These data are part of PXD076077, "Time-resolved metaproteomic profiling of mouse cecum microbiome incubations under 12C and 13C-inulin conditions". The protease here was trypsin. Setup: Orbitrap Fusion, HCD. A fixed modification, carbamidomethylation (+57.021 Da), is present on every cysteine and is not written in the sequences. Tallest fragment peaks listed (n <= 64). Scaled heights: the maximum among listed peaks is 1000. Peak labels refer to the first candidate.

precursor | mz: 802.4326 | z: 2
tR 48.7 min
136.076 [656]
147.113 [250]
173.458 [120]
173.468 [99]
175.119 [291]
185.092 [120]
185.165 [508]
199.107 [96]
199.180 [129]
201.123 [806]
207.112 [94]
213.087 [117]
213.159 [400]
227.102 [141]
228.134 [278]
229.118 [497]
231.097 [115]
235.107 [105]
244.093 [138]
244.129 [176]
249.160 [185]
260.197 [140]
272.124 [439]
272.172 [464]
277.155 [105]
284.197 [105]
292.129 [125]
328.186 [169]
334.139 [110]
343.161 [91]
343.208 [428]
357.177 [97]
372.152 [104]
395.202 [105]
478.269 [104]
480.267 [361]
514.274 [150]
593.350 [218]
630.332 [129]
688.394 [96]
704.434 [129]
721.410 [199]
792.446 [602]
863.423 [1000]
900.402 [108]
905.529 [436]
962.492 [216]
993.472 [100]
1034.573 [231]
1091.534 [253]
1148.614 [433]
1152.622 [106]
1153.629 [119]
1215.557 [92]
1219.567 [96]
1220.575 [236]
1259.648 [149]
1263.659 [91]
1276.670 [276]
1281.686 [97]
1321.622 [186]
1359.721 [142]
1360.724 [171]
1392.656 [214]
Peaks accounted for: {"175.119": "y1", "272.172": "y2", "343.208": "y3", "480.267": "y4", "593.350": "y5", "721.410": "y6", "792.446": "y7", "905.529": "y8", "1034.573": "y9", "1148.614": "y10", "1276.670": "y11", "229.118": "b2", "328.186": "b3", "1259.648": "y11-NH3", "630.332": "y11-NH3²⁺", "201.123": "a2", "357.177": "internal NEI", "372.152": "internal QNE"}
Sequence: DIVQNEIAQIHAPR, 0.99
PTMs: none
Molecular formula: C69H114N22O22
Calculated monoisotopic mass: 1602.8478 Da
Share of listed intensity explained: 41%
Bonds covered: 12 of 13
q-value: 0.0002
Order not shown by the fragments: D1-I2
Another precursor seems to contribute: VLATEEVPEIEGYR [z=2] - b2 213.159, b3 284.197, y3 395.202, y7 863.423, y8 962.492, y9 1091.534, y10 1220.575, y11 1321.622, y12 1392.656